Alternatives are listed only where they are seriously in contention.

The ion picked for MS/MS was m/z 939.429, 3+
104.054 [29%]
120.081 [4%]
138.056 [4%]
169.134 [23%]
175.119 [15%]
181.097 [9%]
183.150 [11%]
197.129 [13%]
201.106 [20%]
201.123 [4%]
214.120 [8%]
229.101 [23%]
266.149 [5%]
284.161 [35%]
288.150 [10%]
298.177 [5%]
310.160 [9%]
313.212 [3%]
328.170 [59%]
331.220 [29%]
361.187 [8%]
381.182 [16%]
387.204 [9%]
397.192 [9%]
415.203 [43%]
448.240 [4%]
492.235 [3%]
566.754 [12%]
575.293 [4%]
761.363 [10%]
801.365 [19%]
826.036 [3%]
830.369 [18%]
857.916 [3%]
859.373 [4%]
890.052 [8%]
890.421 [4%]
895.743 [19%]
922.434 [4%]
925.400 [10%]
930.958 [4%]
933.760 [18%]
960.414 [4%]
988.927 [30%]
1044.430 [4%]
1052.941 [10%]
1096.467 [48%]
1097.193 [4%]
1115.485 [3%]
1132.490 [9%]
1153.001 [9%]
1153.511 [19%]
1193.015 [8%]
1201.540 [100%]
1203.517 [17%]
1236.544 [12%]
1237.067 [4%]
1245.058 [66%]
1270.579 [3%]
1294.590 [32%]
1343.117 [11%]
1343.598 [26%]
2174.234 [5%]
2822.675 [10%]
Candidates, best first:
1) MPVSPISQGASWAQEDQQDADEDRR - 99%
Explained intensity: 81% | Bond coverage: 14 of 24 | Neutral mass: 2815.265 Da
Annotation:
1201.540: y(21)^2
1245.058: y(22)^2
328.170: b(3)
1096.467: y(19)^2
415.203: b(4)
284.161: int. PVS
1294.590: y(23)^2
988.927: y(17)^2
331.220: y(2)
104.054: immonium M
229.101: b(2)
169.134: int. PV-CO
201.106: a(2)
1153.511: y(20)^2 13C
895.743: y(24)^3
933.760: p-NH3^3
830.369: y(22)^3
381.182: y(6)^2
175.119: y(1)
197.129: int. PV
566.754: y(9)^2
1236.544: y(22)-NH3^2
1343.117: y(24)^2
1052.941: y(18)^2
288.150: y(4)^2
761.363: y(6)
310.160: b(3)-H2O
397.192: b(4)-H2O
1132.490: y(9)
1153.001: y(20)^2
1193.015: y(21)-NH3^2
266.149: int. PVS-H2O
298.177: int. SPI
1044.430: y(18)-NH3^2
575.293: y(4)
201.123: int. IS
960.414: y(16)^2
313.212: y(2)-H2O
1115.485: y(9)-NH3

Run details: Source organism: Homo sapiens. Recorded for this sample: material: cell line; strain: IGROV1. The proteins had been digested by trypsin. Dissociation method: HCD.